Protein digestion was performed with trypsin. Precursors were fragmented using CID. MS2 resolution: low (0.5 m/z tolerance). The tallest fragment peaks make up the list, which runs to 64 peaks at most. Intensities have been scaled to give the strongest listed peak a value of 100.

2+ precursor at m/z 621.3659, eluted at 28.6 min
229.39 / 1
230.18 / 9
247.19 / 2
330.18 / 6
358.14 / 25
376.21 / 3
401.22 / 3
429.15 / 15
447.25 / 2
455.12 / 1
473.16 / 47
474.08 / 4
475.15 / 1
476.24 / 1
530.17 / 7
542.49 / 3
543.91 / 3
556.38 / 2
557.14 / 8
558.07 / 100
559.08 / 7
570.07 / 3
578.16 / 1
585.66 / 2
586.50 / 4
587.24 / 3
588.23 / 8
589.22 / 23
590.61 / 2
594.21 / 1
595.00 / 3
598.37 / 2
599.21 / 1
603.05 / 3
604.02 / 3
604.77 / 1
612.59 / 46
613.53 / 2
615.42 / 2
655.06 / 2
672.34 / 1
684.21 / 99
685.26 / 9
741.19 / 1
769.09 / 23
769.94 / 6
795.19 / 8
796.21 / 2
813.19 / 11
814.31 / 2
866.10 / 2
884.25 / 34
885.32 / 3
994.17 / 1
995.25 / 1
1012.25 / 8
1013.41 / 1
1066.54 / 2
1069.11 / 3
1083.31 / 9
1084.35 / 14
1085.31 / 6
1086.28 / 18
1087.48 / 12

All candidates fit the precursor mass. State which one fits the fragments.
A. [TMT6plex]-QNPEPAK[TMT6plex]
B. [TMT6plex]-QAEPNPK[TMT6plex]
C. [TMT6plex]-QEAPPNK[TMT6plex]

Pick B, [TMT6plex]-QAEPNPK[TMT6plex]. Tally of matched b and y ions: 7 for A, 12 for B and 8 for C.

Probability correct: 99%
Marked peaks:
ion	m/z
a1	330.18
b1 or y1-H2O	358.14
y1	376.21
a2	401.22
b2	429.15
y2	473.16
y2 13C	474.08
a3	530.17
b3	558.07
b3 13C	559.08
y3-NH3	570.07
y3	587.24
prec-H2O++	612.59
y4	684.21
y4 13C	685.26
b5	769.09
b5 13C	769.94
y5-H2O	795.19
y5	813.19
y5 13C	814.31
y6	884.25
y6 13C	885.32